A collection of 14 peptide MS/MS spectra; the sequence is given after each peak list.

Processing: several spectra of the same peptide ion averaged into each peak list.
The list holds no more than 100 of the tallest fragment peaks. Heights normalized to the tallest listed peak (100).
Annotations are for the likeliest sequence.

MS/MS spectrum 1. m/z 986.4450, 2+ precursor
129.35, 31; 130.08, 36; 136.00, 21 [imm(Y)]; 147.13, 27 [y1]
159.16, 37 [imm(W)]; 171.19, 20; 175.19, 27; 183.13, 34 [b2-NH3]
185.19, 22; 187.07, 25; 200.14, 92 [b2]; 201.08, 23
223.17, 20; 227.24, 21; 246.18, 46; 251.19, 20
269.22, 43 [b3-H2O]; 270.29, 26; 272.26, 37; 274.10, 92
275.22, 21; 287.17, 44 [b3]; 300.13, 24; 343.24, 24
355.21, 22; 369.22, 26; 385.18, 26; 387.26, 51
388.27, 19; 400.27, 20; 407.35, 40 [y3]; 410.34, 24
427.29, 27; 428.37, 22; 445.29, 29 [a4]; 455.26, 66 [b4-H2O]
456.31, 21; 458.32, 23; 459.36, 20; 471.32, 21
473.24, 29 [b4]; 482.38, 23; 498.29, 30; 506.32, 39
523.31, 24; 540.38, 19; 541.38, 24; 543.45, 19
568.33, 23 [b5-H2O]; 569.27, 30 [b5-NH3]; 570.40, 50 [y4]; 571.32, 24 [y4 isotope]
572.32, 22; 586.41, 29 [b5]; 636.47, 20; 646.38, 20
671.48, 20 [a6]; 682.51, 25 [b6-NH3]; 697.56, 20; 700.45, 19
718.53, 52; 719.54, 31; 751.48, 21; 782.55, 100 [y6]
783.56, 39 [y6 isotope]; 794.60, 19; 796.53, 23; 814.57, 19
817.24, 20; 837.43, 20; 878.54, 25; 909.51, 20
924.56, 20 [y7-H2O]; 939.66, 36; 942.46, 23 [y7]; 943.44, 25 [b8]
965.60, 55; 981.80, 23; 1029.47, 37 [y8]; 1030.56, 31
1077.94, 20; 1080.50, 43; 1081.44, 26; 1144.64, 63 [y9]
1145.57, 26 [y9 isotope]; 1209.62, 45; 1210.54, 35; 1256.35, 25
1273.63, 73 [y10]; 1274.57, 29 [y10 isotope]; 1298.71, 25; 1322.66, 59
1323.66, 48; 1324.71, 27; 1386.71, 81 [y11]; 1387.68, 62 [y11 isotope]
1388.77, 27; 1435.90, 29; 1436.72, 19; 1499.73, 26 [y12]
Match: AQSWILEDSC[+57.0215]PDYM[+15.9949]IK (confidence 99%)
Theoretical neutral mass: 1970.8754 Da

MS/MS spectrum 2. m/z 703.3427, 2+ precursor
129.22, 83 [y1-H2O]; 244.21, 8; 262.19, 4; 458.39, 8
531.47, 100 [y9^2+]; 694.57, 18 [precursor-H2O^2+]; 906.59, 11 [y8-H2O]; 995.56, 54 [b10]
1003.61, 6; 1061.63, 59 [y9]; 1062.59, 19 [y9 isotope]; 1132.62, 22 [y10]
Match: AMAAHLDDLGYTK (confidence 90%)
Theoretical neutral mass: 1404.6708 Da

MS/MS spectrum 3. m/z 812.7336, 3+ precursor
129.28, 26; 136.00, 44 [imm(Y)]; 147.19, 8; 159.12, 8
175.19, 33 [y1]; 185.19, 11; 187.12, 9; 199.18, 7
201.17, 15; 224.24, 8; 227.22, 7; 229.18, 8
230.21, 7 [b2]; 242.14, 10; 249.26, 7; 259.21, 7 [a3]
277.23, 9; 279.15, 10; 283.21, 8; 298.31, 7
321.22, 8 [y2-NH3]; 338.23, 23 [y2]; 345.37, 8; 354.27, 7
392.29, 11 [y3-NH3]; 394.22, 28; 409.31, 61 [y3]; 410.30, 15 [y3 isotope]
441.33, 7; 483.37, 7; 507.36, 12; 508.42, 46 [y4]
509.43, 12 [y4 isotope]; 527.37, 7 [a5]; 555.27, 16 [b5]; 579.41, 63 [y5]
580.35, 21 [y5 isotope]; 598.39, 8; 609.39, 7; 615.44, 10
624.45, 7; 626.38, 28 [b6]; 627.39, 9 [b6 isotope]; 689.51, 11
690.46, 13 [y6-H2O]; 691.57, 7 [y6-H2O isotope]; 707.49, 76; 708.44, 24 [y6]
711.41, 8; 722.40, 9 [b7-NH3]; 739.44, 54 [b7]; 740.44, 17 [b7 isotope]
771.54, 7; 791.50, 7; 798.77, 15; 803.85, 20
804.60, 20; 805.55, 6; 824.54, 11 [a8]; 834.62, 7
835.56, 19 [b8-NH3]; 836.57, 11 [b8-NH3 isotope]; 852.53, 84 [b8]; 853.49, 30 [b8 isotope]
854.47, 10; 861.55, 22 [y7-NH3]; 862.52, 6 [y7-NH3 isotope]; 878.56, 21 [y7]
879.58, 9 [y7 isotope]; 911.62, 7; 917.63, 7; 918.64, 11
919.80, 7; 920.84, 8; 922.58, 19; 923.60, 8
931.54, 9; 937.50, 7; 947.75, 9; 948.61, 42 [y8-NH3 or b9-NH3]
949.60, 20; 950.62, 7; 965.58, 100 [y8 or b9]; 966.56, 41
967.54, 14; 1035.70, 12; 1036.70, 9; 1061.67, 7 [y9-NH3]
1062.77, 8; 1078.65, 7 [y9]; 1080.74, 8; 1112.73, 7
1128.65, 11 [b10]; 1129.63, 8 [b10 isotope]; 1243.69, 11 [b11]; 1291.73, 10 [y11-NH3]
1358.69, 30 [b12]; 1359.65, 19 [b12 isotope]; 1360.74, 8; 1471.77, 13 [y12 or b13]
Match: DNGMHALIIYDDLSK[+42.0106]Q[+0.9840]AVAYR (confidence 99%)
Theoretical neutral mass: 2435.1791 Da
Protein: ATP synthase subunit alpha, mitochondrial (ATPA, P05494)
Position in protein: 262-282
Species: Zea mays

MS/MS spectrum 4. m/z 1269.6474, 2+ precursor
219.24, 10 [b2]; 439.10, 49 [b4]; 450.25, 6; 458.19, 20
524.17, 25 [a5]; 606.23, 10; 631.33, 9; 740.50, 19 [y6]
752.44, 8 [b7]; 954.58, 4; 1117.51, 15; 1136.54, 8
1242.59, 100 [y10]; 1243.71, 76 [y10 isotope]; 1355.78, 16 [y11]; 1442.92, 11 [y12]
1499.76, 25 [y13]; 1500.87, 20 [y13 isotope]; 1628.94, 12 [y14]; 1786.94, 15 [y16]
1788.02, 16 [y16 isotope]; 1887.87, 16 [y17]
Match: AFYGIVTGTEGSLPEFEQLQVPR (confidence 90%)
Theoretical neutral mass: 2537.2802 Da

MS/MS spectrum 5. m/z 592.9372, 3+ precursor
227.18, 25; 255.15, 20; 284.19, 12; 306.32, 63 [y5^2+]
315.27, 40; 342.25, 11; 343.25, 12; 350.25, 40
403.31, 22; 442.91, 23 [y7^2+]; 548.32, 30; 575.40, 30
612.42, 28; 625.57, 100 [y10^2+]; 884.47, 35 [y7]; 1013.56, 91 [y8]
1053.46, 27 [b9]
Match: AEDPDHVEC[+57.0215]IHGIER (confidence 90%)
Theoretical neutral mass: 1775.7897 Da

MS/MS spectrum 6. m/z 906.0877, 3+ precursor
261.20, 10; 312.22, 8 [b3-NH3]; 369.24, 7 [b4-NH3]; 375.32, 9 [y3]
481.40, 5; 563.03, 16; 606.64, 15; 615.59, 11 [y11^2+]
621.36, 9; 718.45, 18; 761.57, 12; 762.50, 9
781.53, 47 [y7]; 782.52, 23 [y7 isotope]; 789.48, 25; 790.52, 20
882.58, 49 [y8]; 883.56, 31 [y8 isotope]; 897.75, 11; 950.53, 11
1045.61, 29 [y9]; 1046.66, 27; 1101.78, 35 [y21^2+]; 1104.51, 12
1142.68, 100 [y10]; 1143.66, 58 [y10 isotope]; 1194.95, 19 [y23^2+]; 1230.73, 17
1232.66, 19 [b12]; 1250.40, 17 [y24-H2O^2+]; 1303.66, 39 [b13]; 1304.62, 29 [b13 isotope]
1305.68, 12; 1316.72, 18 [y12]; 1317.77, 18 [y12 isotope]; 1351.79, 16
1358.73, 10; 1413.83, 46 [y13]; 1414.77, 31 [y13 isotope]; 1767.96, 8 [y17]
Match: AQEGEPEHAGPEAPSSPYTTASFLSR (confidence 99%)
Theoretical neutral mass: 2715.2413 Da

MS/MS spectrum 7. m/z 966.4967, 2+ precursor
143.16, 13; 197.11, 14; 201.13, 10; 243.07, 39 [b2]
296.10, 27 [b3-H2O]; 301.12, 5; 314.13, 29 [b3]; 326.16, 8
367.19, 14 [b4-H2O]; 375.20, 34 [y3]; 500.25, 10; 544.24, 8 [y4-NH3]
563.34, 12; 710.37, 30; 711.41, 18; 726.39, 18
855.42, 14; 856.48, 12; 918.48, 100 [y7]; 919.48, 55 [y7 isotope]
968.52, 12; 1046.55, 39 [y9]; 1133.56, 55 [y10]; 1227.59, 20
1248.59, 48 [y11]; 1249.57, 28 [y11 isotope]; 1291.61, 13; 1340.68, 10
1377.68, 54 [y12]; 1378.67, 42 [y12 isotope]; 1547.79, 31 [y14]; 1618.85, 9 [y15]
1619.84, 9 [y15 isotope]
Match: ELAAGLEDSGAPFLWSLR (confidence 99%)
Theoretical neutral mass: 1930.9789 Da
Protein: Anthocyanidin 3-O-glucosyltransferase (BZ1, P16166)
Position in protein: 308-325
Species: Zea mays

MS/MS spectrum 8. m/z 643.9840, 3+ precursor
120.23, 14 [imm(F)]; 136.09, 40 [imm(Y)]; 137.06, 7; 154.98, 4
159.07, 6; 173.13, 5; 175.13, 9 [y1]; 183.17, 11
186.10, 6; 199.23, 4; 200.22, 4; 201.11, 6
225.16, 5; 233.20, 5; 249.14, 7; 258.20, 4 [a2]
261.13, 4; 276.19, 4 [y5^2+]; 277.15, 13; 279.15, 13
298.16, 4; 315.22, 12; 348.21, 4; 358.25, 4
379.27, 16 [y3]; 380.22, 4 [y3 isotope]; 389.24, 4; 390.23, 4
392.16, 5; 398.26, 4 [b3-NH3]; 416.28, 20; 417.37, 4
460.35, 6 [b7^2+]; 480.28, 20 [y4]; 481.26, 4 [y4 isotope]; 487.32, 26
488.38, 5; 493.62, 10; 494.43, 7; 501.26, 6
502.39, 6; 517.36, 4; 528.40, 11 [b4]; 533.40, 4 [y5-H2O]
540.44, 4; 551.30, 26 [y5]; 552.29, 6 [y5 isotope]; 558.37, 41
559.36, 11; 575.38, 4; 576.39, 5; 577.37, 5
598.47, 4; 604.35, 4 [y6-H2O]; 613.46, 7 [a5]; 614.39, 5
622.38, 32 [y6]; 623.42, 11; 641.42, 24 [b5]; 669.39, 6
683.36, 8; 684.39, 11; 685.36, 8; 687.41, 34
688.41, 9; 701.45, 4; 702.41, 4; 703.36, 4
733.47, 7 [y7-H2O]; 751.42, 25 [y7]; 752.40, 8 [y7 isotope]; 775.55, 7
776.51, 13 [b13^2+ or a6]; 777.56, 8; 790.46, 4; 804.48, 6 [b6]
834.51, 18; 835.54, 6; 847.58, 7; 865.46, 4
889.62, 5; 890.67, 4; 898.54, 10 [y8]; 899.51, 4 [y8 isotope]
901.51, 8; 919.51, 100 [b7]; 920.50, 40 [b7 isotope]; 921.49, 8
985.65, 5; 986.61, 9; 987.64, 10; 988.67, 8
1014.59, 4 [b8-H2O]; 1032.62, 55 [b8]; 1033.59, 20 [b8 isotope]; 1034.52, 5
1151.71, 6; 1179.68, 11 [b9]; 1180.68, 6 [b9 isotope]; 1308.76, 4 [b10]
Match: ERELIYDLFEAATGM[+15.9949]R (confidence 99%)
Theoretical neutral mass: 1928.9302 Da

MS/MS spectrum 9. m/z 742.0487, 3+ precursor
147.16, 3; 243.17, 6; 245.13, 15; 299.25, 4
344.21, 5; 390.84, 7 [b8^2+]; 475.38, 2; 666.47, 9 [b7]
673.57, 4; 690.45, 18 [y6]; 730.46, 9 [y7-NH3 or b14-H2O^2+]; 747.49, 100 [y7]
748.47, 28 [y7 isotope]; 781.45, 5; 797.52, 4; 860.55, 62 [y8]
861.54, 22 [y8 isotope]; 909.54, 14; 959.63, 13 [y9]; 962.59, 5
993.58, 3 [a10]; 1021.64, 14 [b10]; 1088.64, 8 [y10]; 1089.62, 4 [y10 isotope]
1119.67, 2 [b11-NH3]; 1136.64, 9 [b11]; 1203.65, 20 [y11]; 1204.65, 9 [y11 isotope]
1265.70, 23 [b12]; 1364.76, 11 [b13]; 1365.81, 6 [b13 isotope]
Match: ASIHGSINQIDEVIGQAQSTR (confidence 90%)
Theoretical neutral mass: 2223.1244 Da

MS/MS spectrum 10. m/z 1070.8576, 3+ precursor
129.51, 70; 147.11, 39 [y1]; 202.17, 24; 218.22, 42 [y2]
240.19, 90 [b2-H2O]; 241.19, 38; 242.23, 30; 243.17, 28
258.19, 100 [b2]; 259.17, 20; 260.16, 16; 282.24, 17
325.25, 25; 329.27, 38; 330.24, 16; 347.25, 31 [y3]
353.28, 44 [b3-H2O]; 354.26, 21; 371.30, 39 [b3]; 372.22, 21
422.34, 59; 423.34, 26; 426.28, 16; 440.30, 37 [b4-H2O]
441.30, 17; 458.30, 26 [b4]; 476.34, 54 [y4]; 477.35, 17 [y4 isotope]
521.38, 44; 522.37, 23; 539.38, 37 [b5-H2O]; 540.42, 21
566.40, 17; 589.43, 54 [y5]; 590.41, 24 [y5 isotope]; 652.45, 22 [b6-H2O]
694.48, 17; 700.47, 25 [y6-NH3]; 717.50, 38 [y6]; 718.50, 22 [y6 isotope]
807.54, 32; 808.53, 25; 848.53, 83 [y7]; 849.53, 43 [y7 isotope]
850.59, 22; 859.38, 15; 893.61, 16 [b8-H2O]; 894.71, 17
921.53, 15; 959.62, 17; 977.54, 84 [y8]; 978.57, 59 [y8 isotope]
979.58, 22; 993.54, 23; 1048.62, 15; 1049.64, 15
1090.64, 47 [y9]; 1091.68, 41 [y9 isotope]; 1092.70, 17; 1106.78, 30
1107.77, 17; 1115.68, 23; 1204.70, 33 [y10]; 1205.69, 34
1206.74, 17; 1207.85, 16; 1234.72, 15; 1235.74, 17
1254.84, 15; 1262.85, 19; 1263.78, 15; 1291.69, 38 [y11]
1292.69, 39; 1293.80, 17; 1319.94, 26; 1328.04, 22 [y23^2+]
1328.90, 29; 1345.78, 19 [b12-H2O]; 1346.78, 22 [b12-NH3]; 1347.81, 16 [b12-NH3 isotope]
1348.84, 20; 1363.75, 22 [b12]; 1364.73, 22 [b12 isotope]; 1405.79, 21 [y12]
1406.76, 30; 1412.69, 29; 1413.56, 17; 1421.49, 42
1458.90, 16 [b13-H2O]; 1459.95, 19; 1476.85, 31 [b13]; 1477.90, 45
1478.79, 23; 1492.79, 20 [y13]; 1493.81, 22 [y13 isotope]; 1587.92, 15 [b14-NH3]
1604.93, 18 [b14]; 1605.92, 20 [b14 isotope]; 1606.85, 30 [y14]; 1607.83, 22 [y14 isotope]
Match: EQISVLQLAHEDLQNSNSNLEMQLEEAK (confidence 99%)
Theoretical neutral mass: 3209.5510 Da

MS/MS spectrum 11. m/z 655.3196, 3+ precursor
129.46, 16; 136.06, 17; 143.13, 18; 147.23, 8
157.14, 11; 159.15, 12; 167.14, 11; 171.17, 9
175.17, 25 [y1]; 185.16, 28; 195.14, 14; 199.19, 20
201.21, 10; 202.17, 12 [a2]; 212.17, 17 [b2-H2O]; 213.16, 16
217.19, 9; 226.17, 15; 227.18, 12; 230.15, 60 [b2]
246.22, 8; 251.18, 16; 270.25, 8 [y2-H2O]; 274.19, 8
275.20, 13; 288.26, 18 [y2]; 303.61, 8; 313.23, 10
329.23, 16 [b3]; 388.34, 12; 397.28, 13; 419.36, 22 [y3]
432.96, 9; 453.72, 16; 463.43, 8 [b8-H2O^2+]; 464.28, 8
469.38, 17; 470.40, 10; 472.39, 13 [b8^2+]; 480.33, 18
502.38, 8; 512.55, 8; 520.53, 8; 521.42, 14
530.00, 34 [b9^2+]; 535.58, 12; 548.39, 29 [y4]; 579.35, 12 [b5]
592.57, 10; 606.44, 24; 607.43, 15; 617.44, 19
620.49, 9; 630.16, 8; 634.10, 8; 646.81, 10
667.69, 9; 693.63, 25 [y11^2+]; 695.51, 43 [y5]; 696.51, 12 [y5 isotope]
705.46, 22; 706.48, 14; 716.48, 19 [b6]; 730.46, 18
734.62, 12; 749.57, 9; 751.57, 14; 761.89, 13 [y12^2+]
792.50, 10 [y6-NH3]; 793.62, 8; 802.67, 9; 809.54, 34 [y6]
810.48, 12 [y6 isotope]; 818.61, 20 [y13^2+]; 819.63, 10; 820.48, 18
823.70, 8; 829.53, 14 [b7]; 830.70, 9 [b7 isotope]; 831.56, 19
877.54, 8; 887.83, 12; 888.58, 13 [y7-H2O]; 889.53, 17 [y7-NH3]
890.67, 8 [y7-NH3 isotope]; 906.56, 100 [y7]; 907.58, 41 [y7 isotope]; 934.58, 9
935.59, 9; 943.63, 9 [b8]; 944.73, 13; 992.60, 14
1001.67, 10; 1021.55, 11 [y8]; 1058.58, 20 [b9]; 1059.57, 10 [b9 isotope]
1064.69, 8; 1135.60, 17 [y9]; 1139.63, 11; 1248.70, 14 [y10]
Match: DNVLHHLNDPNFEMIR (confidence 99%)
Theoretical neutral mass: 1962.9370 Da

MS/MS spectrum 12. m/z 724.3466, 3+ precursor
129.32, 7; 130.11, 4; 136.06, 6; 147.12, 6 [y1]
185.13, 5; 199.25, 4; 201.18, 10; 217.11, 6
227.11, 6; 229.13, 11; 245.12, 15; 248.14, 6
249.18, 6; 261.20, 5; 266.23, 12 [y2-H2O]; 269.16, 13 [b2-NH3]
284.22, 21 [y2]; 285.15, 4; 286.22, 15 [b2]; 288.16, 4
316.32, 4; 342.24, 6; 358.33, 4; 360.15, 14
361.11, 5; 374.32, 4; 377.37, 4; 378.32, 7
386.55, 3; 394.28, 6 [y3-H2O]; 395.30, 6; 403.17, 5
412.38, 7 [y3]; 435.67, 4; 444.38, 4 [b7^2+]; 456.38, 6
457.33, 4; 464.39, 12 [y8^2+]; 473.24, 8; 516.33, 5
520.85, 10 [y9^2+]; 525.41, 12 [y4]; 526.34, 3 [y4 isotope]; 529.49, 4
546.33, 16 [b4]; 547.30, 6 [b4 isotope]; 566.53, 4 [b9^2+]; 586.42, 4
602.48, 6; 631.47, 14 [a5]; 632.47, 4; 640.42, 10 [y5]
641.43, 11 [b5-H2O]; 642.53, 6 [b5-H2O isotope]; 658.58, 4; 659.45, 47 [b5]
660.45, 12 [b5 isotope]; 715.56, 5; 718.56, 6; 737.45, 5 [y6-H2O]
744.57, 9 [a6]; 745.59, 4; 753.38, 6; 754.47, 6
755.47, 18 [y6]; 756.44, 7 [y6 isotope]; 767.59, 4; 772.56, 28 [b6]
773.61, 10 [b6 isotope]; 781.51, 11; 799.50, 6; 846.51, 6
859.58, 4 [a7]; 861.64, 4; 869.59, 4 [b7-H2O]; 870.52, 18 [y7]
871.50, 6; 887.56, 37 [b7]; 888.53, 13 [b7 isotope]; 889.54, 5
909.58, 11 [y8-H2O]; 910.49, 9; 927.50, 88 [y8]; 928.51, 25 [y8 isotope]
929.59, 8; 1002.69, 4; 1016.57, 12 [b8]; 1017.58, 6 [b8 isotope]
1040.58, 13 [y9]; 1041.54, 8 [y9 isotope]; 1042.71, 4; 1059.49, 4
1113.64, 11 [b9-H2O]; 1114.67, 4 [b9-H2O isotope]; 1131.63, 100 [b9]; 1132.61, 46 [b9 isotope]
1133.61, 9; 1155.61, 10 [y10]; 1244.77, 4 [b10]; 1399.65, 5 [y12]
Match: ERPYILDEDIGDDDLQHK (confidence 99%)
Theoretical neutral mass: 2170.0178 Da

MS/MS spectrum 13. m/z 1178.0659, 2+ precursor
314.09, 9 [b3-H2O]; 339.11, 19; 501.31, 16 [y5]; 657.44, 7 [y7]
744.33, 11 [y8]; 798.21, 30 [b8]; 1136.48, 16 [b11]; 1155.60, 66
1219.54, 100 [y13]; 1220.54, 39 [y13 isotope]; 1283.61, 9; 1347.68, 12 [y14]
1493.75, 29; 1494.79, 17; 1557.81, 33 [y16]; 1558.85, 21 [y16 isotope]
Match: DTDPSPGQPLQPGM[+15.9949]SSSGVGVIGR (confidence 90%)
Theoretical neutral mass: 2354.1172 Da

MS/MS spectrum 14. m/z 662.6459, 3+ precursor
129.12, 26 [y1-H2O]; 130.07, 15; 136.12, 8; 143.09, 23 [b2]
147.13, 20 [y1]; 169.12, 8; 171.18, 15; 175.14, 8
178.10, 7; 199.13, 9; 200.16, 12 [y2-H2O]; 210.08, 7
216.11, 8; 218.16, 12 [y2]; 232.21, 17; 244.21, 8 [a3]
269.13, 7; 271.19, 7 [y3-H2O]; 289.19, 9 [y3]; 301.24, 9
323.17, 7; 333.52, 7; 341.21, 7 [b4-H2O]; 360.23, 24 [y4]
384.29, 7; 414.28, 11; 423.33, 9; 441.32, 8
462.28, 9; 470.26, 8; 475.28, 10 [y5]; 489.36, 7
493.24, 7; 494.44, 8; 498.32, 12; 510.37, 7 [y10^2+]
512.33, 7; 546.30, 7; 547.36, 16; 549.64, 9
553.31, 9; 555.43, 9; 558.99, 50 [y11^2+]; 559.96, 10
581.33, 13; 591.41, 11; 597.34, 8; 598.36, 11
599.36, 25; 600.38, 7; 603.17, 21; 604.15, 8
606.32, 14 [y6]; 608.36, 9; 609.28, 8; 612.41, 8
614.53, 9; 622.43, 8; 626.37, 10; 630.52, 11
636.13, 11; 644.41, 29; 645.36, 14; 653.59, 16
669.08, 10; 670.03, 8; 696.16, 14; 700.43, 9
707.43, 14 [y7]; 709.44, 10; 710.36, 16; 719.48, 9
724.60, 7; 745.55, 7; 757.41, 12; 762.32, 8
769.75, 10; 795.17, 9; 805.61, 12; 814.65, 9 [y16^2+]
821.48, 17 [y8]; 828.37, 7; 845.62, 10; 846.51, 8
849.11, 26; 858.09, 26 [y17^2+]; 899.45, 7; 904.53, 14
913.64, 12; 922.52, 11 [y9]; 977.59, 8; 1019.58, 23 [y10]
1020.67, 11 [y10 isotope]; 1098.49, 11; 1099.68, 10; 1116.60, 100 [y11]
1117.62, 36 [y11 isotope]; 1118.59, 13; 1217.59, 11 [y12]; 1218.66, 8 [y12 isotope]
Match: AAQ[+0.9840]SATTHTPPTNTMDAAAK (confidence 98%)
Theoretical neutral mass: 1984.9160 Da

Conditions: Sample organism: Zea mays. Precursors were fragmented using HCD. The fragment scans are low resolution (about ±0.5 m/z).